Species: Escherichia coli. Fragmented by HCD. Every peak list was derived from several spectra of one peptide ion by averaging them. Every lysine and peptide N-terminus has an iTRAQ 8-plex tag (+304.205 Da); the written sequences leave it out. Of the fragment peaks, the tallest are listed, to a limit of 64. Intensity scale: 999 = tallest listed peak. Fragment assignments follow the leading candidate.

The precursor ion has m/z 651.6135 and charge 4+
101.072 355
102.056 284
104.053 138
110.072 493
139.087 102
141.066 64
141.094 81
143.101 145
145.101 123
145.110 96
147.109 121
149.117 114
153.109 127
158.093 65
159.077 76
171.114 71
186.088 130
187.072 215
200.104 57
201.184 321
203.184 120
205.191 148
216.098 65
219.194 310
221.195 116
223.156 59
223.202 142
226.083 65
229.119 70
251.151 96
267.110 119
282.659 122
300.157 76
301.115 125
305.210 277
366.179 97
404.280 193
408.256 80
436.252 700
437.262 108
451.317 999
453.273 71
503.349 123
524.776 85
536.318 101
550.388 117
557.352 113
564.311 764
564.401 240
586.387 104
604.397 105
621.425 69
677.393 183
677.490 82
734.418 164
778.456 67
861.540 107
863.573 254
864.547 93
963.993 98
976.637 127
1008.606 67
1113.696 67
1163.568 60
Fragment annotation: 451.317 y1 | 564.401 y2 | 677.490 y3 | 976.637 y6 | 1113.696 y7 | 557.352 y7^2 | 778.456 y11^2 | 436.252 b1 | 564.311 b2 | 677.393 b3 | 734.418 b4 | 1163.568 b8 | 963.993 b15^2 | 408.256 a1 | 536.318 a2 | 158.093 internal-NA-28 | 159.077 internal-GE-28 | 171.114 internal-LG | 186.088 internal-NA | 187.072 internal-GE | 223.156 internal-HL-28 | 229.119 internal-VE | 251.151 internal-HL | 267.110 internal-EH | 300.157 internal-LGE | 301.115 internal-GEN | 366.179 internal-VEH | 101.072 Q immonium | 102.056 E immonium | 104.053 M immonium | 110.072 H immonium | 305.210 cleaved tag | 437.262 b1 M+1
Ranking:
1) MQLGENADVVEHLGELLK (0.99)
Modified residues: only the fixed ones
Calculated monoisotopic mass: 2602.4250 Da
Protein: Intermembrane transport protein PqiB (pqiB, P43671)
Protein positions: 348-365
Organism: Escherichia coli